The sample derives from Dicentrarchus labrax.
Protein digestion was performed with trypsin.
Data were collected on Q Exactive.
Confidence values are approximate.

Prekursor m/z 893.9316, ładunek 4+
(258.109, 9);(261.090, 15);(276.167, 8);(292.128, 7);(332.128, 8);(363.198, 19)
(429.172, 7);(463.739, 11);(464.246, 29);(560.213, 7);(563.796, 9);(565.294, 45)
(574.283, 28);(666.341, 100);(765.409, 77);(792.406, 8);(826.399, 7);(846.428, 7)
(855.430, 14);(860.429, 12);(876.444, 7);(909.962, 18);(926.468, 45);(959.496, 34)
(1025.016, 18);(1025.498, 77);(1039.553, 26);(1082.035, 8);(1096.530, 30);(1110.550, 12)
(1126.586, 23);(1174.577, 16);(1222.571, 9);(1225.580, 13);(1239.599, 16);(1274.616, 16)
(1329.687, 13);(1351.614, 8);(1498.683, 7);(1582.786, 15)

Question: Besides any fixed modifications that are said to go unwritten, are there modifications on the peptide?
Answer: No modification to report.

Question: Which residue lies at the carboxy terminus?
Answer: R (arginine).

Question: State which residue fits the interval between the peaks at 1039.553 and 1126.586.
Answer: A gap of 87.033 fits serine (S), residue mass 87.032.

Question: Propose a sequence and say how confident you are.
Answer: TERPVNSAAISPIMDHVVMGGGQEAMEVTTTSTR
Reliability: confident

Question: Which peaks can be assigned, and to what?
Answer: 258.11 (int(QE)) | 261.09 (int(ME)) | 276.17 (y2) | 332.13 (int(EAM)) | 363.20 (y3) | 463.74 (b9^2) | 464.25 (y4) | 563.80 (b11^2) | 565.29 (y5) | 666.34 (y6) | 765.41 (y7) | 826.40 (b24^3) | 855.43 (b8) | 860.43 (b16^2) | 876.44 (y8-H2O) | 909.96 (b17^2) | 926.47 (b9) | 959.50 (b18^2) | 1025.02 (b19^2) | 1025.50 (y9) | 1039.55 (b10) | 1082.04 (b21^2) | 1096.53 (y10) | 1110.55 (b22^2) | 1126.59 (b11) | 1174.58 (b23^2) | 1225.58 (y11) | 1274.62 (b25^2) | 1582.79 (b15)

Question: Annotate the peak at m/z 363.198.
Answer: The peak at m/z 363.198 is assigned to y3, which represents the last 3 residues (STR), charge 1+.

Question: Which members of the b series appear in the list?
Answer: b8, b9, b10, b11, b15, b16, b17, b18, b19, b21, b22, b23, b24 and b25.

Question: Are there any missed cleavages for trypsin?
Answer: None present.